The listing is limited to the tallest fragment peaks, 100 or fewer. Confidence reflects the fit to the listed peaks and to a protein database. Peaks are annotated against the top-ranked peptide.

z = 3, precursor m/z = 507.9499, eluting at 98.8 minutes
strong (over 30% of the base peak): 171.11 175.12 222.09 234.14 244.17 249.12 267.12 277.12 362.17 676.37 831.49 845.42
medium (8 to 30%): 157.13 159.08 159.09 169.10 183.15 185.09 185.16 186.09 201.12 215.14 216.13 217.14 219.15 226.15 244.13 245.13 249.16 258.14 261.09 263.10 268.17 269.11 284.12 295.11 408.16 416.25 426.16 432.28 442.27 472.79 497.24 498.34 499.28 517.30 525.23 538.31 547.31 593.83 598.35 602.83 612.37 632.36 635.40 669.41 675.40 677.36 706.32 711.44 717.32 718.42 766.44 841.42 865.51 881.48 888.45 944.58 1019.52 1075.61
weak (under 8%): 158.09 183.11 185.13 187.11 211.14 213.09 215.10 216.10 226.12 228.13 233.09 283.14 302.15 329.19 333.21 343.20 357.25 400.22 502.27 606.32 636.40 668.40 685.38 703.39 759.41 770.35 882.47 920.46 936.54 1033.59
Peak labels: {"y2": 234.14, "y3": 333.21, "y4": 432.28, "y5": 547.31, "y6": 675.40, "y8": 831.49, "y8²⁺": 416.25, "y9": 944.58, "y9²⁺": 472.79, "y10": 1075.61, "y10²⁺": 538.31, "y11²⁺": 602.83, "y12²⁺": 676.37, "b2": 171.11, "y2-H2O": 216.13, "y11-H2O²⁺": 593.83, "parent-NH3³⁺": 502.27, "internal MLG": 302.15, "internal VKD": 343.20, "internal GVKD": 400.22, "internal FEM": 408.16}
Interpretation: AVFEMLGVKDVVSK, probability 0.99
Calculated monoisotopic mass: 1520.8273 Da; Precursor mass error: +0.4 ppm; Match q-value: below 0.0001; Protein: Small ribosomal subunit protein uS5 (rpsE, Q5LW41); Observed mass: 1520.828 Da
Likely interfering peptide: TGVLDPAVMHPLLR, 3+, precursor 506.95. Ions: b2 159.08, y1 175.12, b3 258.14, y4 498.34, y5 635.40, y6 766.44, y7 865.51, y8 936.54, y9 1033.59

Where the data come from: Species in the dataset: Alteromonas macleodii and Ruegeria pomeroyi DSS-3. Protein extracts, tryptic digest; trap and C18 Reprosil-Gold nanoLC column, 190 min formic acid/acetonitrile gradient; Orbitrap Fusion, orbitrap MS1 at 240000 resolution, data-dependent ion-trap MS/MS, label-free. Protease used: trypsin. Spectra were acquired on Orbitrap Fusion.